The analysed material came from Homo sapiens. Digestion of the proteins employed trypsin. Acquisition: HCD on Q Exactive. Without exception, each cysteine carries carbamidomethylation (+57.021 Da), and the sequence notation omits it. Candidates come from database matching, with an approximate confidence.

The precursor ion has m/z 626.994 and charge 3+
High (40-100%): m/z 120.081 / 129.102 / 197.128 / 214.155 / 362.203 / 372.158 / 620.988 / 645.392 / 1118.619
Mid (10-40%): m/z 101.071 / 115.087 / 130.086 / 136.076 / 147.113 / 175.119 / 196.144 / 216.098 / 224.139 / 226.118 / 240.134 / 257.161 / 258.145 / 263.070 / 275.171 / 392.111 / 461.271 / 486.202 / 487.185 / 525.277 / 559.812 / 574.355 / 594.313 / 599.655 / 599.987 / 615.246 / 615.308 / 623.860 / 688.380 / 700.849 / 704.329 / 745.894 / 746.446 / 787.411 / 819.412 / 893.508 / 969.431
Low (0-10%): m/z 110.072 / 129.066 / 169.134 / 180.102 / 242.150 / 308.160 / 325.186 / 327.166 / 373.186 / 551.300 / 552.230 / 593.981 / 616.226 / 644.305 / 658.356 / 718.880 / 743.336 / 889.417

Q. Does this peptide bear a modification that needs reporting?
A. Yes. Modification(s): oxidation on M3.

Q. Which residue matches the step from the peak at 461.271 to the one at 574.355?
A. Between the peaks lies a gap of 113.084, matching leucine or isoleucine (L/I), for which the residue mass is 113.084.

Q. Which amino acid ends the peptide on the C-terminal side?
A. Lysine, i.e. K.

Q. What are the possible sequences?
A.
1. QLM(ox)DEKPQFTALVSQK (99%)

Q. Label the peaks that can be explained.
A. 101.07 (a1), 120.08 (F immonium), 129.10 (y1-H2O), 130.09 (y1-NH3), 147.11 (y1), 214.16 (a2), 216.10 (int(SQ)), 224.14 (b2-H2O), 226.12 (int(PQ)), 242.15 (b2), 257.16 (y2-H2O), 258.15 (y2-NH3), 263.07 (int(M(ox)D)), 275.17 (y2), 325.19 (b3-CH4SO), 362.20 (y3), 372.16 (b3-NH3), 373.19 (int(PQF)), 392.11 (int(M(ox)DE)), 461.27 (y4), 486.20 (b4-H2O), 487.19 (b4-NH3), 551.30 (y10-NH3 2+), 559.81 (y10 2+), 574.36 (y5), 615.25 (b5-H2O), 616.23 (b5-NH3), 620.99 (parent-H2O 3+), 623.86 (y11 2+), 644.31 (b11-H2O 2+), 645.39 (y6), 658.36 (int(PQFTAL)), 688.38 (y12 2+), 700.85 (b12-H2O 2+), 743.34 (b6-H2O), 745.89 (y13 2+), 746.45 (y7), 787.41 (y14-CH4SO 2+), 819.41 (y14 2+), 893.51 (y8), 969.43 (b8-NH3), 1118.62 (y10)

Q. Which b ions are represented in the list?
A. b2.